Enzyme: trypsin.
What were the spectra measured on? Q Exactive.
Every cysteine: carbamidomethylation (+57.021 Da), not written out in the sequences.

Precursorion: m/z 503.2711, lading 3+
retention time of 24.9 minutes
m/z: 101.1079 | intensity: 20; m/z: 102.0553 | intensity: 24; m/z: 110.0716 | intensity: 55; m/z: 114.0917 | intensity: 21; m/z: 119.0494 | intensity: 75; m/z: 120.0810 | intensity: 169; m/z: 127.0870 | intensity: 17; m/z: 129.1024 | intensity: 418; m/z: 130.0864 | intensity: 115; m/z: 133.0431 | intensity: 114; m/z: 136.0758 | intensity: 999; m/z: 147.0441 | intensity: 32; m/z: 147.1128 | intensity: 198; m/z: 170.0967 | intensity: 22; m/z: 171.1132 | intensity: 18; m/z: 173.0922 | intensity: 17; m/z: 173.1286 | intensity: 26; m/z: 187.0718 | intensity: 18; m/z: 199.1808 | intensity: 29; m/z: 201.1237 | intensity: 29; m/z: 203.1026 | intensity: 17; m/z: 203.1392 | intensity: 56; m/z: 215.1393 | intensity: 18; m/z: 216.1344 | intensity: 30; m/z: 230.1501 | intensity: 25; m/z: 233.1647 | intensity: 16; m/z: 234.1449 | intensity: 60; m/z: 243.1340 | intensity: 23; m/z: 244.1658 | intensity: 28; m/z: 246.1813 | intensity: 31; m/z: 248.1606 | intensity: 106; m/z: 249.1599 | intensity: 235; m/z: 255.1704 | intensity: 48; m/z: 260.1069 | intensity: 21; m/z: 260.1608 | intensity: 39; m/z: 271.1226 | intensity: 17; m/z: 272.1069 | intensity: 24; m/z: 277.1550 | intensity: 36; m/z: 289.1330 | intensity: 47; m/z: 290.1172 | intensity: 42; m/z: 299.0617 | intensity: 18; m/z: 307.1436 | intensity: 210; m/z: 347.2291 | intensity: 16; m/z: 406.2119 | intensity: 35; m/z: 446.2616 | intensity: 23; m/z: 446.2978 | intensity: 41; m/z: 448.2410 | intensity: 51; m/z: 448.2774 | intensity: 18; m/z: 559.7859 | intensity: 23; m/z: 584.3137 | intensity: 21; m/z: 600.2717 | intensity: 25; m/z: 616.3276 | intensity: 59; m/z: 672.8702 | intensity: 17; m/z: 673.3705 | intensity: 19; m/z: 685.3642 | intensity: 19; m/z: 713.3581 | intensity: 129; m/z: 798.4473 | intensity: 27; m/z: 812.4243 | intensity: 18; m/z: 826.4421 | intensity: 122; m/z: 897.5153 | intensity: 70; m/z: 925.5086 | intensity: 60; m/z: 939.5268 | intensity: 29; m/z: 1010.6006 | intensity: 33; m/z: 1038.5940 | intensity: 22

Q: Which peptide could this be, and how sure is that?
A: YLIQRGEEIVCK [99%]

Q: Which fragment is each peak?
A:
136.0758 → Y immonium
129.1024 → y1-H2O
249.1599 → a2
307.1436 → y2
147.1128 → y1
130.0864 → y1-NH3
133.0431 → C(cam) immonium
616.3276 → y10++
289.1330 → y2-H2O
290.1172 → y2-NH3
277.1550 → b2
406.2119 → y3
102.0553 → E immonium
243.1340 → int. EI
559.7859 → y9++
260.1069 → int. VC
101.1079 → K immonium
673.3705 → y11++ 13C
215.1393 → int. EI-CO
187.0718 → int. GE
672.8702 → y11++